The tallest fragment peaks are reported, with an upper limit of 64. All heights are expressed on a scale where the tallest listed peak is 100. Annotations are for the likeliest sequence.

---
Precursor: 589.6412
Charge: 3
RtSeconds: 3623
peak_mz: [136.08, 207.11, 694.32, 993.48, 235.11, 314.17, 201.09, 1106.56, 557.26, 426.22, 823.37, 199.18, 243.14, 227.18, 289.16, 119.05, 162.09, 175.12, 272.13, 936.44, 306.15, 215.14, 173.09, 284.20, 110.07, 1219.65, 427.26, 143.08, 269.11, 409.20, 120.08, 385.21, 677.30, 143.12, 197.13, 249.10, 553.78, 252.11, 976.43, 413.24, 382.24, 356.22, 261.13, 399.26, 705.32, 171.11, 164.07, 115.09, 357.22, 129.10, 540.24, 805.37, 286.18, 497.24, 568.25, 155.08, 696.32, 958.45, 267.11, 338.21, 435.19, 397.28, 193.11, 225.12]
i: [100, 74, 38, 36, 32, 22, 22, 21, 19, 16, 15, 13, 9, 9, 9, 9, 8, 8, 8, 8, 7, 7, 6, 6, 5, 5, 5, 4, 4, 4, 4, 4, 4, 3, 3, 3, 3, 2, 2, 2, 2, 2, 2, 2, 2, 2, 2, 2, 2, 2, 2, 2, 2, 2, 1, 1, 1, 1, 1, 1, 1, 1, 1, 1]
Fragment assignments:
| m/z | ion |
|---|---|
| 136.08 | Y immonium |
| 207.11 | a2 |
| 694.32 | y5 |
| 993.48 | y8 |
| 235.11 | b2 |
| 314.17 | internal AEI |
| 201.09 | internal AE |
| 1106.56 | y9 |
| 557.26 | y4 |
| 426.22 | y3 |
| 823.37 | y6 |
| 199.18 | internal II-CO |
| 243.14 | internal EI |
| 227.18 | internal II |
| 289.16 | y2 |
| 175.12 | y1 |
| 272.13 | internal AAE |
| 936.44 | y7 |
| 306.15 | b3 |
| 215.14 | internal EI-CO |
| 173.09 | internal AE-CO |
| 284.20 | internal ILG |
| 110.07 | H immonium |
| 1219.65 | y10 |
| 427.26 | internal AEII |
| 143.08 | internal AA |
| 269.11 | internal HM |
| 409.20 | y3-NH3 |
| 385.21 | internal AAEI |
| 677.30 | y5-NH3 |
| 143.12 | internal LG-CO |
| 249.10 | internal EH-H2O |
| 553.78 | y9 2+ |
| 252.11 | internal HN |
| 413.24 | internal LGLE |
| 356.22 | internal EII |
| 171.11 | internal LG |
| 115.09 | internal AA-CO |
| 540.24 | y4-NH3 |
| 497.24 | y8 2+ |
| 267.11 | internal EH |
| 338.21 | internal EII-H2O |
| 435.19 | b4 |
| 397.28 | internal IILG |
| 225.12 | internal EI-H2O |
Leading candidate: YAAEIILGLEHMHNR, very strong
Mods: none | Formula: C78H123N23O22S | Protein's organism: Homo sapiens | Precursor neutral mass: 1765.902 Da

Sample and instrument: Source organism: Homo sapiens. Method used for fragmentation: HCD.